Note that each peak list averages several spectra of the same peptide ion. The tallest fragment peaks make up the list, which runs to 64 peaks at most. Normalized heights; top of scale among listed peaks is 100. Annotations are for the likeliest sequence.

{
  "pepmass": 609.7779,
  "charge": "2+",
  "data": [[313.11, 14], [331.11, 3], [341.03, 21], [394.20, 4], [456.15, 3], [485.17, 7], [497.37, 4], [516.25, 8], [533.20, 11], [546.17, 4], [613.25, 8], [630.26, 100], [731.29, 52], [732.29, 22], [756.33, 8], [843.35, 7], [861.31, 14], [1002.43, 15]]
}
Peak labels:
533.20  y4
630.26  y5 +P
731.29  y6 +T
1002.43  y9 +AAE
516.25  y4-17
613.25  y5-17
843.35  y7-17
341.03  b4-18
331.11  a4
732.29  y6 13C
Assignment: ESAAETPEEQK
Chance of being right: 0.90
Modifications: none; Formula: C49H79N13O23; Share of listed intensity explained: 81%; Cleavages seen: 4 of 10; Residues whose order the peaks leave open: E1-S2, A3-E5, E8-K11

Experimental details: Source organism: Zea mays. The fragments were produced by HCD. Expect fragment mass errors of up to 0.5 m/z.